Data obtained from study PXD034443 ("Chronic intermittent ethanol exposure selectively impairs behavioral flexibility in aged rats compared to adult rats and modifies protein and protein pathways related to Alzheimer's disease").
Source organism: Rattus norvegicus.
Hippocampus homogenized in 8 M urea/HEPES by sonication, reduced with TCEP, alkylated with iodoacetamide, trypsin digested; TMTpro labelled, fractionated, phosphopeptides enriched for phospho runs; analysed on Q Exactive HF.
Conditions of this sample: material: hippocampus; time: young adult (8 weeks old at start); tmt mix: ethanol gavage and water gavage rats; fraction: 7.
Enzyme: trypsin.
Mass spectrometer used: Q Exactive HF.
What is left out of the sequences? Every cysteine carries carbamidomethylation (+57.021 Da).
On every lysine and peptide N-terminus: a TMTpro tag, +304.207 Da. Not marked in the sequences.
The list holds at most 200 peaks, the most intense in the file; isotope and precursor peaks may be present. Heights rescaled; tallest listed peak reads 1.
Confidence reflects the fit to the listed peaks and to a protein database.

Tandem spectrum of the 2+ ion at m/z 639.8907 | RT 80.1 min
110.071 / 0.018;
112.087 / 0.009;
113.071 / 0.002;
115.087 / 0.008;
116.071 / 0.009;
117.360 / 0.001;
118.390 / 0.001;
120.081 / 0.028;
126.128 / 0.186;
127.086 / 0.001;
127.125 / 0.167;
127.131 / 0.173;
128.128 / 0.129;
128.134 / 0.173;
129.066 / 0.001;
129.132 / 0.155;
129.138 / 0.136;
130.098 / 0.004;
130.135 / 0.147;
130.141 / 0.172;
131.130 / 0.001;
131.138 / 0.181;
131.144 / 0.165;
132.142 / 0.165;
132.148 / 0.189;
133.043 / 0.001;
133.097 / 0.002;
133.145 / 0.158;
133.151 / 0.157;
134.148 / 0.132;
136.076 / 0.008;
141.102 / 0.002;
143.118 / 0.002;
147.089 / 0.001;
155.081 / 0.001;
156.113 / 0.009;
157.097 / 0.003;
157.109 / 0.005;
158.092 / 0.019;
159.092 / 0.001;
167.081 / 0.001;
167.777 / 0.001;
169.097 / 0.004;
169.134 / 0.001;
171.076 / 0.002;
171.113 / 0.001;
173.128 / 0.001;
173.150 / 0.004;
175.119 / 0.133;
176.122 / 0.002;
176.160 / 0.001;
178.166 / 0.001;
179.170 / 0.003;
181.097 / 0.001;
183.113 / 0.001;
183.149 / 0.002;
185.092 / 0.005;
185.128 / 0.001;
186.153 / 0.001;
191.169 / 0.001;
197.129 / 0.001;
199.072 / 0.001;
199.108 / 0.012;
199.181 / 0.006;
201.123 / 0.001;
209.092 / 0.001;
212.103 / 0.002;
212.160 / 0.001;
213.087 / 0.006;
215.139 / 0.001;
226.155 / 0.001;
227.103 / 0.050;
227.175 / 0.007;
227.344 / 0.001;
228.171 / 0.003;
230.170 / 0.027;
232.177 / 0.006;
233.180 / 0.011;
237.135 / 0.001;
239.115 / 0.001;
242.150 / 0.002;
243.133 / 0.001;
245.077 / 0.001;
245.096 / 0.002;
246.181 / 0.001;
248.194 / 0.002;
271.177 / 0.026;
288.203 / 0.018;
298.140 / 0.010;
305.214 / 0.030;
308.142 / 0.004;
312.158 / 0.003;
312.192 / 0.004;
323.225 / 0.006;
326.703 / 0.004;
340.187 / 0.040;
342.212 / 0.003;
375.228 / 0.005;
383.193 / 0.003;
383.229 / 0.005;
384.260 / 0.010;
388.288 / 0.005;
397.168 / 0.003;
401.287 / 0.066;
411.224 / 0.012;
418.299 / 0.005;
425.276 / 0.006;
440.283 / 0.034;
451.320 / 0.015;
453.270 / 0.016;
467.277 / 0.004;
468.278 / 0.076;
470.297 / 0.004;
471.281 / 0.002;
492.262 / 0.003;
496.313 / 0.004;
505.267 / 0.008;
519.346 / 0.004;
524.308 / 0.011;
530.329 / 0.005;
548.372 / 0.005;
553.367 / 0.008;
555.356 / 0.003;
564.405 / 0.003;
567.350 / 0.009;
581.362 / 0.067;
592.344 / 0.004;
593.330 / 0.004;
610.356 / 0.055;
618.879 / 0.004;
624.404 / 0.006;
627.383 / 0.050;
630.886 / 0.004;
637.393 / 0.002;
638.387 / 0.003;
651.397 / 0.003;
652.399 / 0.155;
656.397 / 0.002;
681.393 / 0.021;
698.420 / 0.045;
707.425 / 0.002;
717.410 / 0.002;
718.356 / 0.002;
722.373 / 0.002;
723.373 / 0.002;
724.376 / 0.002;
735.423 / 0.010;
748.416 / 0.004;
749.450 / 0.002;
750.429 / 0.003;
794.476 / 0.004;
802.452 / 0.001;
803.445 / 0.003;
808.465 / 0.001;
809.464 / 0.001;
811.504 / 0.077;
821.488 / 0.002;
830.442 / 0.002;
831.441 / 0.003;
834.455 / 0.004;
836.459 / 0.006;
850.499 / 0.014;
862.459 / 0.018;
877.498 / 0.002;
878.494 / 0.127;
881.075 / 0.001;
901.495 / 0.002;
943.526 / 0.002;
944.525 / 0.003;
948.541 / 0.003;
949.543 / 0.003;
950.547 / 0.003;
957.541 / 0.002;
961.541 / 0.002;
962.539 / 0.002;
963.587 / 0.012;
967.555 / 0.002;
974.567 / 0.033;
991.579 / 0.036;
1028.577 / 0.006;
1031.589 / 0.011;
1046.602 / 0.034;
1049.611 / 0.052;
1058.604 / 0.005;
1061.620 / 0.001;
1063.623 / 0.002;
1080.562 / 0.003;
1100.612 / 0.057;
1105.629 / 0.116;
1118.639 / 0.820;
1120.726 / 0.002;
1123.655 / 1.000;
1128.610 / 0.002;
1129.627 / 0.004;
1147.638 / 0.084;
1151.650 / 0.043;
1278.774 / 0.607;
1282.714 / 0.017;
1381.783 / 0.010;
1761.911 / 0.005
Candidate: YIAPEILR (prob. 99%)
Mods: only the fixed ones
Calculated mass: 1277.7668 Da
Mass error: +0.0 ppm
Intensity explained: 61%
Measured neutral mass: 1277.767 Da
Termini: one end was not made by the enzyme
Order not fixed by the main ion series: none
Assigned peaks:
R-NH3 immonium 112.09
reporter ion 126.13
reporter ion 127.13
reporter ion 127.13
reporter ion 128.13
reporter ion 128.13
reporter ion 129.13
reporter ion 129.14
reporter ion 130.14
reporter ion 130.14
reporter ion 131.14
reporter ion 131.14
reporter ion 132.14
reporter ion 132.15
reporter ion 133.15
reporter ion 133.15
reporter ion 134.15
Y immonium 136.08
y1-H2O 157.11
y1-NH3 158.09
y1 175.12
y1 iso1 176.12
y2-NH3 271.18
y2 288.20
internal APE 298.14
tag ion 305.21
internal PEI 340.19
y3-NH3 384.26
y3 401.29
internal IAPE 411.22
a1 440.28
internal PEIL 453.27
b1 468.28
y4 530.33
a2 553.37
b2 581.36
y5-NH3 610.36
a3 624.40
y5 627.38
p-H2O++ 630.89
b3 652.40
y6-NH3 681.39
y6 698.42
b4 749.45
y7-NH3 794.48
y7 811.50
a5 850.50
b5 878.49
a6 963.59
b6 991.58
p 1278.77